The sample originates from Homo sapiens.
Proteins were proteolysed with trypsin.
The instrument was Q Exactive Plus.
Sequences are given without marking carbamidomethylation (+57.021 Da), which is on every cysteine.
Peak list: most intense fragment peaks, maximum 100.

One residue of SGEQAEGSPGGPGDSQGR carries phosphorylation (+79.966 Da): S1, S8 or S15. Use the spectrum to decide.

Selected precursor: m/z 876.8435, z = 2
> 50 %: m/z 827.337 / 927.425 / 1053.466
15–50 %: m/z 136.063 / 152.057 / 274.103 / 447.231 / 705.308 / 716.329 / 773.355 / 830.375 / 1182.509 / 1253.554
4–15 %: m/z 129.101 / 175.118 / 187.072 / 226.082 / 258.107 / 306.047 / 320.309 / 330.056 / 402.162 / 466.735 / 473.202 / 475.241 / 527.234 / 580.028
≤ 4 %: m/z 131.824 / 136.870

With the modification on S8 there is a fit to b3 at 274.103, b4 at 402.162 and b5 at 473.202; with it on S1 there is not. The assignment to S8 agrees with y7 at 716.329, y8 at 773.355 and y10 at 927.425, while the assignment to S15 does not. The modification is assigned to S8: SGEQAEGS[Phospho]PGGPGDSQGR.

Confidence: high
Peak annotations:
175.118  y1
187.072  int GE
258.107  int EQ
274.103  b3
402.162  b4
447.231  y4
473.202  b5
527.234  y12-H3PO4(2+)
716.329  y7
773.355  y8
830.375  y9
927.425  y10
1053.466  y12-H3PO4
1182.509  y13-H3PO4
1253.554  y14-H3PO4